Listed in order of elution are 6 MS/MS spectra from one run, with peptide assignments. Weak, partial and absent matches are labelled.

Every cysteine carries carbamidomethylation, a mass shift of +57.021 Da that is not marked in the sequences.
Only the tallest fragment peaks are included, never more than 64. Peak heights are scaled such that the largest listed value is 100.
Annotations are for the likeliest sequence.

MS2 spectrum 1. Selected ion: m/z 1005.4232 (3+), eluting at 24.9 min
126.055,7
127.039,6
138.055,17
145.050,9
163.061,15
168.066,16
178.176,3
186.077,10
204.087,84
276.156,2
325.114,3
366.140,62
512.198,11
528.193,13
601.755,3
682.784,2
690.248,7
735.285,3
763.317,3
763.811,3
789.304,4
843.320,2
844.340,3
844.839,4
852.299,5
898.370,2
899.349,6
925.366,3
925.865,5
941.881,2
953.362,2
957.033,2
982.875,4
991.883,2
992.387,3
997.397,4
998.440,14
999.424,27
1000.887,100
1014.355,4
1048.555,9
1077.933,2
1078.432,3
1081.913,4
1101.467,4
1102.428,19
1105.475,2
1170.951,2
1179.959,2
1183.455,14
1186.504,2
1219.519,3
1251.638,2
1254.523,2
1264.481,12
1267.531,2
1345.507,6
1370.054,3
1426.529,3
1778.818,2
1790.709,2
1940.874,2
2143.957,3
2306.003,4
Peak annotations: 999.424 is p-H2O³⁺, 145.050 is b3-NH3²⁺, 1370.054 is b27²⁺, 601.755 is y12-NH3²⁺, 1078.432 is b21²⁺ M+1, 1219.519 is y12, 276.156 is y2, 898.370 is b17²⁺, 941.881 is b18²⁺, 1077.933 is b21²⁺
Possible identities: {"[Gln->pyro-Glu]-QGHSDSHYSSHSSSNTLSSNASSAHSDEK": 0.60}

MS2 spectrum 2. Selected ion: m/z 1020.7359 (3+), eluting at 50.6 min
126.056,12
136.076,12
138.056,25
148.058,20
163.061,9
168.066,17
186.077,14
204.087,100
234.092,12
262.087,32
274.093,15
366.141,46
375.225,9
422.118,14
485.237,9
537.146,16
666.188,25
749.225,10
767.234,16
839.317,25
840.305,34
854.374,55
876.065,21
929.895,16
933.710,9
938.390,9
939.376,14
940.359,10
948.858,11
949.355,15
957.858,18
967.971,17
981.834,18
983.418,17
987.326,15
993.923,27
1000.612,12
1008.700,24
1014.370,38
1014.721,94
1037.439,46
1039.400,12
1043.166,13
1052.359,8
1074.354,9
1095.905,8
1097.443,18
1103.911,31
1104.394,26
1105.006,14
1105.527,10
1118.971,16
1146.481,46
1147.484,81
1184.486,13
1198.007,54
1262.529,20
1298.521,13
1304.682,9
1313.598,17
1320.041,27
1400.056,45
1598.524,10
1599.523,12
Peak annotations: 1014.721 is p-H2O³⁺, 1147.484 is y20²⁺, 854.374 is y7, 1198.007 is y21²⁺, 1037.439 is y18²⁺, 1146.481 is y9, 1400.056 is y24²⁺, 262.087 is b2, 1103.911 is b19²⁺, 993.923 is y17²⁺, 1320.041 is y23²⁺, 666.188 is b5, 1262.529 is y22²⁺, 957.858 is b17²⁺, 983.418 is y8, 929.895 is y15²⁺, 767.234 is b6, 1118.971 is y19²⁺, 537.146 is b4, 949.355 is b17-NH3²⁺, 987.326 is b8, 422.118 is b3, 1039.400 is b18²⁺, 234.092 is a2, 136.076 is imm(Y), 948.858 is b17-H2O²⁺, 749.225 is b6-H2O, 933.710 is y24³⁺, 1074.354 is b9
Possible identities: {"CTCDETGYSGATCHNSIYEPSCEAYK": 0.90}
Modifications: only the fixed ones

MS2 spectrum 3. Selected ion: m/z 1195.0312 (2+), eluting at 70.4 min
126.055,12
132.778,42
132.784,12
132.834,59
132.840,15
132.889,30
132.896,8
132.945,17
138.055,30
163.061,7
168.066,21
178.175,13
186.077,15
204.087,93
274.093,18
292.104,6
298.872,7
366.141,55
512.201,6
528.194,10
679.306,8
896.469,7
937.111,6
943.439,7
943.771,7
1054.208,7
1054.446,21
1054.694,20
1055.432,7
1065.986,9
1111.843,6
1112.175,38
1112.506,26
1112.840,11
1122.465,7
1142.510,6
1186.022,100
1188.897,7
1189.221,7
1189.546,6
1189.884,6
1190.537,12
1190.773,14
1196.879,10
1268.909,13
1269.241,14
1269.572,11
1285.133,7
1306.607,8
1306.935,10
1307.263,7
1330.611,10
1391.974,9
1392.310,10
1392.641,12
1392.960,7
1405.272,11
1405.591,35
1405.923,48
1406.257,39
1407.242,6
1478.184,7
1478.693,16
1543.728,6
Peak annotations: 1186.022 is p-H2O²⁺, 1065.986 is y19²⁺, 1055.432 is b19-H2O²⁺, 896.469 is y8
Possible identities: {"EEGYEPDKTEAEDYVMAVADK": 0.60}

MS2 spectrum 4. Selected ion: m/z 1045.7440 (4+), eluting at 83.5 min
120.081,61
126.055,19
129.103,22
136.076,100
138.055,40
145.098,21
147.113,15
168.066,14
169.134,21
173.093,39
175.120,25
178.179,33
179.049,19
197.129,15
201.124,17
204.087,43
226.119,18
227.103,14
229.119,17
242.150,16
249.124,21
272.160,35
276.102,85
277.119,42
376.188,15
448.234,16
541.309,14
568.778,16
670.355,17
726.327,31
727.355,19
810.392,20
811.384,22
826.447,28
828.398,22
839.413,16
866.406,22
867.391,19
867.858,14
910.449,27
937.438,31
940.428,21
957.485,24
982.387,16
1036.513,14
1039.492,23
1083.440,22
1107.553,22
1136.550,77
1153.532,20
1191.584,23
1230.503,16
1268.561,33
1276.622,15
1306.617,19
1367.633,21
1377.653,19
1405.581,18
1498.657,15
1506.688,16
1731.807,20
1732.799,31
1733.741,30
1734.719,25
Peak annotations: 136.076 is imm(Y), 1136.550 is y10, 120.081 is imm(F), 1039.492 is y9, 129.103 is y1-H2O, 811.384 is y7, 828.398 is b8, 940.428 is y8, 810.392 is b8-H2O, 727.355 is b7, 1506.688 is y27²⁺, 568.778 is y10²⁺, 147.113 is y1, 376.188 is DIF internal
Possible identities: {"SQGHGFITPENGSEDIFVHVSDIEGEYVPVEGDEVTYK": 0.60}

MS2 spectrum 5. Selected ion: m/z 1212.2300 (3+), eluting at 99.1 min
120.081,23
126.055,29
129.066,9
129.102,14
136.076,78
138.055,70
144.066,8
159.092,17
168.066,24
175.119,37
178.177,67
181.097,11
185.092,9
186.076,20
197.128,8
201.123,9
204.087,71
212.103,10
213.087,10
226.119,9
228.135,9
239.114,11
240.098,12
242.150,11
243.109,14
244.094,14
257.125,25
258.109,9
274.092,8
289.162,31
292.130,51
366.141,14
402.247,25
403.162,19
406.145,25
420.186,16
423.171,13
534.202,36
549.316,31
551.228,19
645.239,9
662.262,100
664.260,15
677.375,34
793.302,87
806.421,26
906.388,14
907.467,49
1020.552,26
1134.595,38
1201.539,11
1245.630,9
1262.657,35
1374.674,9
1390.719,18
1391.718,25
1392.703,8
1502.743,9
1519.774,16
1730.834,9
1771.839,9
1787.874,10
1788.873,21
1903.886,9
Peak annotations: 662.262 is b5, 793.302 is b6, 136.076 is imm(Y), 292.130 is YQ internal, 907.467 is y7, 1134.595 is y9, 175.119 is y1, 534.202 is b4, 1262.657 is y10, 677.375 is y5, 289.162 is y2, 549.316 is y4, 806.421 is y6, 1020.552 is y8, 406.145 is b3, 402.247 is y3, 257.125 is QQ internal, 1391.718 is y11 M+1, 120.081 is imm(F), 551.228 is MYQQ internal, 1390.719 is y11, 420.186 is YQQ internal, 244.094 is DQ internal, 243.109 is NQ internal, 906.388 is b7, 423.171 is MYQ internal, 240.098 is QE-H2O internal, 213.087 is PD internal, 1787.874 is y15, 258.109 is QE internal, 1245.630 is y10-NH3, 645.239 is b5-NH3, 228.135 is NL internal, 185.092 is PD-CO internal
Possible identities: {"[Gln->pyro-Glu]-QMYQQMLLEGGVNQEDGPDQQQNLTEQFLNR": 0.99}
Modifications: cyclisation to pyroglutamate on the N-terminus

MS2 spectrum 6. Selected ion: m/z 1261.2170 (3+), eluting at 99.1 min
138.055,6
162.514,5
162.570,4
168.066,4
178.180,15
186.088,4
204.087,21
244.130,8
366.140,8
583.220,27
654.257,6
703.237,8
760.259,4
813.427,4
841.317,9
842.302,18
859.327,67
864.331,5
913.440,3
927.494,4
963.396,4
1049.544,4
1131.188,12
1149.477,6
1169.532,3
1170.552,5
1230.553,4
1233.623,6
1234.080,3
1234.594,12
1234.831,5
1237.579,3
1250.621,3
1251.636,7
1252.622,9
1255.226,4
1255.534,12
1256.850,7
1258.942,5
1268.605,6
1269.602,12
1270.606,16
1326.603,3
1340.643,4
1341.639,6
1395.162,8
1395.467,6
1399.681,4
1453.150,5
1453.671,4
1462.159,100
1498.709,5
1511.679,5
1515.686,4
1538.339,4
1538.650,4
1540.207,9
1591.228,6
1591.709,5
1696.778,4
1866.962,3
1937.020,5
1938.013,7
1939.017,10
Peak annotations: 1462.159 is y25²⁺, 859.327 is b8, 842.302 is b8-NH3, 1255.534 is p-NH3³⁺, 1131.188 is y30³⁺, 841.317 is b8-H2O, 1540.207 is y27²⁺, 703.237 is b6, 1511.679 is y26²⁺, 1453.150 is y25-H2O²⁺, 760.259 is b7, 927.494 is y8, 813.427 is y14²⁺, 1234.080 is y21²⁺, 1169.532 is y31³⁺
Possible identities: {"DCDPNTGVPDEDGYDDEYVLEDLEVTVSDHIQK": 0.60}

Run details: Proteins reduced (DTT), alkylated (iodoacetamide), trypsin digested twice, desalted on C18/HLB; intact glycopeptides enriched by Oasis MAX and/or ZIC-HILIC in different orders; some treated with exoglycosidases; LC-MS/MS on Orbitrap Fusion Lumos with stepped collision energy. Conditions of this sample: organism: Mus musculus; material: brain; treatment: untreated; extract: MAX glycopeptide enrichment. Protease: trypsin. Setup: Orbitrap Fusion Lumos, HCD.